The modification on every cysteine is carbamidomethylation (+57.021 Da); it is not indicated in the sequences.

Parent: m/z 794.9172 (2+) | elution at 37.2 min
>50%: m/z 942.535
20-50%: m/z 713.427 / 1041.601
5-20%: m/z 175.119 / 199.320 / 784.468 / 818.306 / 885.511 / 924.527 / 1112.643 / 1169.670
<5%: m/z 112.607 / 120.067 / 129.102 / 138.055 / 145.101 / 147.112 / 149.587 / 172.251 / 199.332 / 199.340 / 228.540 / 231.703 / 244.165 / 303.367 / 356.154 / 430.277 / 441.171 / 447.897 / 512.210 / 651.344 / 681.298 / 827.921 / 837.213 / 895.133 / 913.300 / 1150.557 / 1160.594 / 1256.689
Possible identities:
  SSTGSGAVGTAPSVGVVR	0.99
PTMs: none
Formula: C65H113N21O25
Error: -1.1 ppm
Observed mass: 1587.820 Da
Assigned peaks:
175.119  y1
430.277  y4
713.427  y7
784.468  y8
885.511  y9
924.527  y10-H2O
942.535  y10
1041.601  y11
1112.643  y12
1169.670  y13
1256.689  y14

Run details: The material is from Schistosoma mansoni. Proteolysis was carried out with trypsin. The spectra were recorded on Q Exactive HF.